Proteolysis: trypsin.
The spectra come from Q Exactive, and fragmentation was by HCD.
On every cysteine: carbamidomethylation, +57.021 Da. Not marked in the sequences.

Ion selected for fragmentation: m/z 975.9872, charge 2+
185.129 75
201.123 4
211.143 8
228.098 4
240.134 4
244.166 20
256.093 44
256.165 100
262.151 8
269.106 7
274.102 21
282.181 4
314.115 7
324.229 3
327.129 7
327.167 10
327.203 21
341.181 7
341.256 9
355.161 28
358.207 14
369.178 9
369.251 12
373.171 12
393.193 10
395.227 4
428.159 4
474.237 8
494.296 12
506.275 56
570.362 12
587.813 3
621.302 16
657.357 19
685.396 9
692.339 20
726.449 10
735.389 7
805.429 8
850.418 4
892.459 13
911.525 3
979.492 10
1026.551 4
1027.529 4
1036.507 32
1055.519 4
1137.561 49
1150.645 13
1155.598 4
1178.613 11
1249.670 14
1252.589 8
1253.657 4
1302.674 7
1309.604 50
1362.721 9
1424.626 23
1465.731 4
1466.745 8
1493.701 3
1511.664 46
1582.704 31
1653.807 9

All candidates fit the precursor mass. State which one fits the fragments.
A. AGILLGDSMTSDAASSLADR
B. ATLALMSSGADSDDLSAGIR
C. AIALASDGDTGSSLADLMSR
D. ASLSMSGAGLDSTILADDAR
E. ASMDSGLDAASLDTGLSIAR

The answer is C.

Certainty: 0.90
Matched peaks:
mz,ion
256.165,b(3)+
185.129,b(2)+
506.275,y(4)+
1309.604,y(13)+
1137.561,y(11)+
1511.664,y(15)+
256.093,internal ASD-H2O
1036.507,y(10)+
1582.704,y(16)+
1424.626,y(14)+
274.102,internal ASD
692.339,y(6)+
621.302,y(5)+
892.459,y(8)+
369.251,b(4)+
979.492,y(9)+
393.193,y(3)+
341.256,a(4)+
262.151,y(2)+
1252.589,y(12)+
805.429,y(7)+
201.123,internal SL